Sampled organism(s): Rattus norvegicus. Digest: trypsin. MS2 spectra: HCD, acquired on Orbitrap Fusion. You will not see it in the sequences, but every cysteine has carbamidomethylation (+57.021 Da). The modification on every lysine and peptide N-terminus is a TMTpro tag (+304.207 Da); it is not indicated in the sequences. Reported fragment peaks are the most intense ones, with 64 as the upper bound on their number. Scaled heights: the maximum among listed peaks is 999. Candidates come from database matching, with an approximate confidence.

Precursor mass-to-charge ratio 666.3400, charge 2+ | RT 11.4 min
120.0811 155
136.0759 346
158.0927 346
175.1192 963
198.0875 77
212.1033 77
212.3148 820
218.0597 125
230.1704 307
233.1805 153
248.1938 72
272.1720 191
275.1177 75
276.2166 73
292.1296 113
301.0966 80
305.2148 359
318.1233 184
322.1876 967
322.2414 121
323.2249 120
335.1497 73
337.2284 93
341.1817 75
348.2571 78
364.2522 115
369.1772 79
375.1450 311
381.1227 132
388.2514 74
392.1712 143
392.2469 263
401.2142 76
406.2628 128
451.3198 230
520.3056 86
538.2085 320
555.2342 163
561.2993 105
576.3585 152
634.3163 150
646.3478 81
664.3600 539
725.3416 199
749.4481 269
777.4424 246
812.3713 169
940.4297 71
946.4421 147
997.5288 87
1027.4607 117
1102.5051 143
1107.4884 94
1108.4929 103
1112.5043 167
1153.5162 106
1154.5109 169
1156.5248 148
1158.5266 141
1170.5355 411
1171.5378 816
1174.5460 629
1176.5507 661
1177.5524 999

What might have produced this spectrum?
SQSGIYGCR [99%]

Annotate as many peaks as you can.
immonium Y at 136.0759; y1-NH3 at 158.0927; y1 at 175.1192; cleaved tag at 305.2148; y2-NH3 at 318.1233; y2 at 335.1497; a1 at 364.2522; y3-NH3 at 375.1450; internal YGC at 381.1227; y3 at 392.1712; b1 at 392.2469; b2 at 520.3056; y4-NH3 at 538.2085; y4 at 555.2342; b4-H2O at 646.3478; b4 at 664.3600; y6 at 725.3416; a5 at 749.4481; b5 at 777.4424; y7 at 812.3713; y8 at 940.4297; b7 at 997.5288

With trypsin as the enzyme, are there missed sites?
Missed cleavages: none.

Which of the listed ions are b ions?
b1, b2, b4, b5 and b7.

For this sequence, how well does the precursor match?
Expected m/z 666.3385; deviation +2.3 ppm.